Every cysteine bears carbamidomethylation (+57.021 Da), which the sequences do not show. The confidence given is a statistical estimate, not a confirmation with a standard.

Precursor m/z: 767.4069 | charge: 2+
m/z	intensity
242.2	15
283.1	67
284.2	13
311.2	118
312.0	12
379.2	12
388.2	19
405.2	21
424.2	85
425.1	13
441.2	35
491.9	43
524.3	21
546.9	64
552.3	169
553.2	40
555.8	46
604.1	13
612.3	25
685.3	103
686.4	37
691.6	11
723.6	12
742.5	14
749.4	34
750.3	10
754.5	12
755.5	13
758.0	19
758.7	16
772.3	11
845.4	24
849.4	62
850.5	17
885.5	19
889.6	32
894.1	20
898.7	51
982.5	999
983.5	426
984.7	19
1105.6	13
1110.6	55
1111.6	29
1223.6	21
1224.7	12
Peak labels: 283.1 a2; 311.2 b2; 388.2 y4; 424.2 b3; 425.1 b3 isotope; 491.9 y10++; 524.3 a4; 546.9 y11-H2O++; 552.3 b4; 553.2 b4 isotope; 555.8 y11++; 612.3 y12++; 685.3 y7; 686.4 y7 isotope; 849.4 b7; 850.5 b7 isotope; 982.5 y10; 983.5 y10 isotope; 1110.6 y11; 1111.6 y11 isotope; 1223.6 y12; 1224.7 y12 isotope
Sequence: FYLQPLSPAEAAAR
Match probability: 0.99
Mods: none
Elemental formula: C71H108N18O20
Precursor error: +0.3 ppm
Share of listed intensity explained: 85%
Protein match: Photosystem II subunit Q-2 (KP509_07G029100, A0A8T2UFL2)
Position in protein: 110-123
Species: Ceratopteris richardii
Measured neutral mass: 1532.799 Da
Stretches of unproven order: F1-Y2, P5-S7, P8-E10, A11-R14

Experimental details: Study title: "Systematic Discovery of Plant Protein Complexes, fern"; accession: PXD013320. Sample from Ceratopteris richardii. Digest: trypsin. What were the spectra measured on? Orbitrap Fusion. Fragment m/z values are accurate only to about 0.5.